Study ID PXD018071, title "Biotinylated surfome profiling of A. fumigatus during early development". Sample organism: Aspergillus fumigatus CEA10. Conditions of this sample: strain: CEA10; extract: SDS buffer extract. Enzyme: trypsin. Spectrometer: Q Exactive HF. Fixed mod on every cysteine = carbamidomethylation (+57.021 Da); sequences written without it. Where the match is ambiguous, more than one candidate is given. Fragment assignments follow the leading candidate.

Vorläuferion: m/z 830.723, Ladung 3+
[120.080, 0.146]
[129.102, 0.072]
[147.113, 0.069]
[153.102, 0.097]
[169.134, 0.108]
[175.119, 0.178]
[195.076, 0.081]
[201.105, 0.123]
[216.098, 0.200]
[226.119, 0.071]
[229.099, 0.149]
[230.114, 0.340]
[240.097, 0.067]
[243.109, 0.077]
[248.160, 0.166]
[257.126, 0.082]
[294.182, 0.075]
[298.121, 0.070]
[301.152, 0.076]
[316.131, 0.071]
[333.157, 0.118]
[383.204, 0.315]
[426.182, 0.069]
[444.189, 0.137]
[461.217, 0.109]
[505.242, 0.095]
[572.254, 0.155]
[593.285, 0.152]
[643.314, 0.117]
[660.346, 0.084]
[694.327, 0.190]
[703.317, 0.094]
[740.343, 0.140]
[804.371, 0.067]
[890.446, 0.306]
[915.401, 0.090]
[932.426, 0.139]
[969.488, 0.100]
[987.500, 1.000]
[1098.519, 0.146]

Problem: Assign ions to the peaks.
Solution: 120.08 is imm. F, 129.10 is y1-H2O+, 147.11 is y1+, 201.11 is int PM-CO, 216.10 is int SQ, 226.12 is int QP, 229.10 is int PM, 230.11 is b2+, 243.11 is int QN, 248.16 is y2+, 257.13 is int QQ, 294.18 is int PPV, 298.12 is int PMS-H2O, 301.15 is b3+, 316.13 is int PMS, 333.16 is int FGQ, 444.19 is int QPMS, 505.24 is b5+, 572.25 is int PMSQQ, 593.29 is y5+, 694.33 is y6+, 804.37 is b8+, 890.45 is y8+, 915.40 is b9-NH3+, 932.43 is b9+, 969.49 is y9-H2O+, 987.50 is y9+

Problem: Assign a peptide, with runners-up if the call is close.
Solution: TQAGFGQNQPMSQQPPVTSEETK - 99%

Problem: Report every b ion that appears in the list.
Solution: b2, b3, b5, b8 and b9.

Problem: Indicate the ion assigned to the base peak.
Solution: m/z 987.500 is assigned as y9+, that is, the last 9 residues (PPVTSEETK), charge 1+.

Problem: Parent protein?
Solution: RNA polymerase II degradation factor 1 (KXV57_007049, A0A8H4HSN5), residues 773 to 795.

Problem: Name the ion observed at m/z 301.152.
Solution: m/z 301.152 = b3+; the first 3 residues (TQA), charge 1+.